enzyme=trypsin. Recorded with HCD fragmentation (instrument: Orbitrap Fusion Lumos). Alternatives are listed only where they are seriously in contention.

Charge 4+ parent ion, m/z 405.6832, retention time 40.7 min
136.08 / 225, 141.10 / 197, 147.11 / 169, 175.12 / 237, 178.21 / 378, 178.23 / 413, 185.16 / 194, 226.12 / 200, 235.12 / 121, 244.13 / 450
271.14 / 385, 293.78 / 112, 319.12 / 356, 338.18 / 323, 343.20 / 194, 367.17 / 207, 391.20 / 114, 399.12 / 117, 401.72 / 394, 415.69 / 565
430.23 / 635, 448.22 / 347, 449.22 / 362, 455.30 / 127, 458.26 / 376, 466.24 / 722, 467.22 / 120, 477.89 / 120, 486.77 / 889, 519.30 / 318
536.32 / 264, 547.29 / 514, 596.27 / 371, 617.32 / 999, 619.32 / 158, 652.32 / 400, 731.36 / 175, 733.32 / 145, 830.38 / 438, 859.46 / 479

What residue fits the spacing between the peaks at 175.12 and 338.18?
The residue matching the gap of 163.06 is tyrosine (Y), residue mass 163.06.

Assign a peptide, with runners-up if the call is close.
MDDK(gg)SVPHEEYR
Match confidence: confident

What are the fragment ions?
imm(Y) = 136.08, y1+ = 175.12, y2+ = 338.18, y5++ = 367.17, y6++ = 415.69, y3-H2O+ = 449.22, y3+ = 467.22, y4+ = 596.27, y5+ = 733.32, y6+ = 830.38

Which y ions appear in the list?
y1, y2, y3, y4, y5 and y6.

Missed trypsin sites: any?
No.